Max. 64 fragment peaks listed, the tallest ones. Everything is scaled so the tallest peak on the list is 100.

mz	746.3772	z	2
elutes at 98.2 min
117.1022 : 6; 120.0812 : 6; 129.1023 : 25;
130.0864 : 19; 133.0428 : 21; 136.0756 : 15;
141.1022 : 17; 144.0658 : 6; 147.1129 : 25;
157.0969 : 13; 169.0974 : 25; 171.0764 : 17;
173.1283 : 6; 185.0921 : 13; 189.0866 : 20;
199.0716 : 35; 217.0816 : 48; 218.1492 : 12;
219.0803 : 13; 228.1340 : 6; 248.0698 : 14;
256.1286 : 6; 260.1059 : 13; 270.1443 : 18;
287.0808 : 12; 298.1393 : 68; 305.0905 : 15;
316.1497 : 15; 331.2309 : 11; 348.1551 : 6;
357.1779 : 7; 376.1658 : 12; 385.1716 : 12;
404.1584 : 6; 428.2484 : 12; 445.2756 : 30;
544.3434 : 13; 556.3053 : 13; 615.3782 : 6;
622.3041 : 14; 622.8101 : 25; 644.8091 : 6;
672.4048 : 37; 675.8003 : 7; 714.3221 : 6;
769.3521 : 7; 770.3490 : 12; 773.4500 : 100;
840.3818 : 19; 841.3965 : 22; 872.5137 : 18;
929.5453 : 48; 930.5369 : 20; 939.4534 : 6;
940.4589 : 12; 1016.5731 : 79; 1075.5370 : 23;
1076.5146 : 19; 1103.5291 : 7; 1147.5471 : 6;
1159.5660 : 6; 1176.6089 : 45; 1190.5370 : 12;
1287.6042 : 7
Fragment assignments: 147.1129 is y(1) +K, 218.1492 is y(2) +A, 331.2309 is y(3) +L, 445.2756 is y(4) +N, 544.3434 is y(5) +V, 615.3782 is y(6) +A, 672.4048 is y(7) +G, 773.4500 is y(8) +T, 872.5137 is y(9) +V, 929.5453 is y(10) +G, 1016.5731 is y(11) +S, 1176.6089 is y(12) +C(cam), 217.0816 is b(2) +N(deam)T, 316.1497 is b(3) +V, 129.1023 is y(1)-H2O, 130.0864 is y(1)-NH3, 428.2484 is y(4)-NH3, 1159.5660 is y(12)-NH3, 199.0716 is b(2)-H2O, 298.1393 is b(3)-H2O, 189.0866 is a(2), 157.0969 is int GV, 228.1340 is int NL, 248.0698 is int C(cam)S, 260.1059 is int VC(cam), 287.0808 is int C(cam)SG-H2O, 305.0905 is int C(cam)SG, 404.1584 is int VC(cam)SG, 133.0428 is imm C(cam)
Leading candidate: N(deam)TVC(cam)SGVTGAVNLAK
Reliability: 99%
PTMs: deamidation on N1 and carbamidomethylation on C4
Molecular formula: C61H106N18O23S
Calculated monoisotopic mass: 1490.7399 Da
Precursor error: -0.0 ppm
Explained intensity: 64%
Backbone bonds with an ion: 13 of 14
Source protein: Perilipin-4 (PLIN4, Q96Q06)
Location: 368-382
Neutral mass: 1490.740 Da

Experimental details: The biological material was derived from Homo sapiens. Experimental condition: material: omental adipose tissue; method: label-free, Q Exactive. The proteins had been digested by trypsin. Fragmentation method: HCD.